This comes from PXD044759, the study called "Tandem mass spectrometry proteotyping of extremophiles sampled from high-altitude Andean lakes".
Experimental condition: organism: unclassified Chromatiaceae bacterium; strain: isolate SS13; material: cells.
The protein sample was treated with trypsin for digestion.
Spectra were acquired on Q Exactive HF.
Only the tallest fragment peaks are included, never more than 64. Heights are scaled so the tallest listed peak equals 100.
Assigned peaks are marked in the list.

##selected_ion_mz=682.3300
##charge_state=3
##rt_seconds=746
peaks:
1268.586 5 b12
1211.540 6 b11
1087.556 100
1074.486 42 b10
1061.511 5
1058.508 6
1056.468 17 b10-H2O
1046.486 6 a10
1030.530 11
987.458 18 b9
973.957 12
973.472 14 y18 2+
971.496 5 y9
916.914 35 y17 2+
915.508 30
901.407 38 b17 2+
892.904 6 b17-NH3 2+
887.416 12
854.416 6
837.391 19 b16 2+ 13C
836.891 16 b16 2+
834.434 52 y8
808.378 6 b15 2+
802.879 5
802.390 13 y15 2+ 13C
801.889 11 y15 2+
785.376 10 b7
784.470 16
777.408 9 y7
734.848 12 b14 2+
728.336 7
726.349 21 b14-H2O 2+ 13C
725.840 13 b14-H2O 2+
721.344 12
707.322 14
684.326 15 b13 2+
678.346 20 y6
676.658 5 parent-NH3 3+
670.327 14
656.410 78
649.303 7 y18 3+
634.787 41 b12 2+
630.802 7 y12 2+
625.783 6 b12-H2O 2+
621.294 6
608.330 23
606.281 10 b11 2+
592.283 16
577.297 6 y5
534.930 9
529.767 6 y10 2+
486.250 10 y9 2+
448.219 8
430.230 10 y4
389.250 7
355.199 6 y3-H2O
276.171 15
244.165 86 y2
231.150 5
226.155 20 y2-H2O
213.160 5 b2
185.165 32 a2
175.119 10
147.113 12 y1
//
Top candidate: VIDDARDMASHGVTFGEPK
Conf.: firm, 99%
Alternative assignments: nothing close
Molecular formula: C87H137N25O30S; Calculated mass: 2043.9684 Da; Precursor mass error: -0.1 ppm; Matched intensity: 61%; Precursor neutral mass: 2043.968 Da